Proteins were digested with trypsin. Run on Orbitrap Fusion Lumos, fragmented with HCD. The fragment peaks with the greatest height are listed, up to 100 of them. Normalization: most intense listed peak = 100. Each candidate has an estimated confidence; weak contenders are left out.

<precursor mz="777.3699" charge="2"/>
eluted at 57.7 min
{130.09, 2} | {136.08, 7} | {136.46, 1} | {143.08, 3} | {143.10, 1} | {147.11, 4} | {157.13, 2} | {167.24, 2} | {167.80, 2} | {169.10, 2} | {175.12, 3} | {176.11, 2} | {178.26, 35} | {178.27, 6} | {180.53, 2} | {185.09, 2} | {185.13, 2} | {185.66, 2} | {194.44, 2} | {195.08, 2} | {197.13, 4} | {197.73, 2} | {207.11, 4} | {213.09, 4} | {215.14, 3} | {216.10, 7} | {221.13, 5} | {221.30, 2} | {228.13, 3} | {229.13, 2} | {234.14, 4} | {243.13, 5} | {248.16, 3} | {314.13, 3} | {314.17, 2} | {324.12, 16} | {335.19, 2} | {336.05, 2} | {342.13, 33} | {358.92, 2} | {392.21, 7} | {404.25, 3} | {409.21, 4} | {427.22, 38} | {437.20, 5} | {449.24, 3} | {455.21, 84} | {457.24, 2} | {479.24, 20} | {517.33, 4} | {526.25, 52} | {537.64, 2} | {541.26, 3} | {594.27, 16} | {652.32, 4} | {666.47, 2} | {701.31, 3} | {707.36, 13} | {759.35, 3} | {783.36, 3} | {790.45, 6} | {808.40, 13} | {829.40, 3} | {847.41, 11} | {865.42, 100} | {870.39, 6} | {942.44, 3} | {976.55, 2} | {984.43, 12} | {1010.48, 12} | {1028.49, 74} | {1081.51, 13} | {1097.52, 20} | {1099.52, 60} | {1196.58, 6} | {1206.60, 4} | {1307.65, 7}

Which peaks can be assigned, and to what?
- y1, 147.11
- y2, 248.16
- y3, 335.19
- y4, 392.21
- y5, 479.24
- y6, 594.27
- y7, 707.36
- y8, 808.40
- y9, 865.42
- y10, 1028.49
- y11, 1099.52
- b2, 213.09
- b3, 342.13
- b4, 455.21
- b5, 526.25
- y1-NH3, 130.09
- y9-H2O, 847.41
- y10-H2O, 1010.48
- y11-H2O, 1081.51
- y11-H2O++, 541.26
- b2-H2O, 195.08
- b3-H2O, 324.12
- b4-H2O, 437.20
- a2, 185.09
- a3, 314.13
- a4, 427.22
- internal IA-CO, 157.13
- internal IA, 185.13
- internal TL-H2O, 197.13
- internal TL, 215.14
- internal EI, 243.13
- internal EIA, 314.17
- Y immonium, 136.08

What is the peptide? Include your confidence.
1. (-17.03)-QTEIAYGTLDSGSTK - 0.99